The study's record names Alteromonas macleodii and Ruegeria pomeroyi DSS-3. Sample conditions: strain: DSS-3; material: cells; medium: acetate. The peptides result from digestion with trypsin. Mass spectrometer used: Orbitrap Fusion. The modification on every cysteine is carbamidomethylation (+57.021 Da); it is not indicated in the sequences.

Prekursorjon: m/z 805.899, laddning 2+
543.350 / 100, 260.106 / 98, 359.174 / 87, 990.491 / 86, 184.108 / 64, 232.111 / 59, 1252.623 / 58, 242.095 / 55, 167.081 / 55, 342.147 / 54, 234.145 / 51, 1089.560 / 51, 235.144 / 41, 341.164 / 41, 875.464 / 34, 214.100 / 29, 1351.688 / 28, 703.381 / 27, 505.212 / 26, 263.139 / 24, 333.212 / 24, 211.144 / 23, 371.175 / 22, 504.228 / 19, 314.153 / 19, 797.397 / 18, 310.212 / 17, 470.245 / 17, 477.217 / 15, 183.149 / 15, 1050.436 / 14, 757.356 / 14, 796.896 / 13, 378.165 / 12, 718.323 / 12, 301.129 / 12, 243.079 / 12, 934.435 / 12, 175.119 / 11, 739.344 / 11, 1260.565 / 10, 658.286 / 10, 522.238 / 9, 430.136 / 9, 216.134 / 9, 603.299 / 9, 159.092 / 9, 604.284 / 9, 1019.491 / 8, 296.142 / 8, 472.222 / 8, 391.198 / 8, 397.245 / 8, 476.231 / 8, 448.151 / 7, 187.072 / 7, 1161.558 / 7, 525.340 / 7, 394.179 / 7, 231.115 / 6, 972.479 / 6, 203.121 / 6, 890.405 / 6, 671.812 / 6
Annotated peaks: y5 (543.350), b2 (260.106), b3 (359.174), y9 (990.491), a2 (232.111), y11 (1252.623), b2-H2O (242.095), b3-NH3 (342.147), y2 (234.145), y10 (1089.560), VY-CO internal (235.144), b3-H2O (341.164), y8 (875.464), y12 (1351.688), y6 (703.381), b4-NH3 (505.212), VY internal (263.139), y3 (333.212), PL internal (211.144), CPL internal (371.175), b4-H2O (504.228), precursor-H2O²⁺ M+1 (797.397), PLV internal (310.212), CPLV internal (470.245), PL-CO internal (183.149), b9-H2O (1050.436), precursor-H2O²⁺ (796.896), YVD internal (378.165), b6-H2O (718.323), b2-NH3 (243.079), b11-H2O (1260.565), b4 (522.238), y2-H2O (216.134), b5-H2O (603.299), b5-NH3 (604.284), TCPL internal (472.222), PLVS internal (397.245), DATC internal (448.151), DA internal (187.072), y5-H2O (525.340), MVY internal (394.179), MV internal (231.115), y9-H2O (972.479), MV-CO internal (203.121), b8-H2O (890.405)
Potential peptides:
* QMVYVDATCPLVSK - confident
Calculated mass: 1609.7844 Da
Backbone bonds with an ion: 9 of 13
From protein: 4-hydroxy-3-methylbut-2-enyl diphosphate reductase (ispH, Q5LNJ7)
Residues: 93-106
Organism: Ruegeria pomeroyi
Residues whose order the peaks leave open: Q1-M2, A7-T8, P10-L11, S13-K14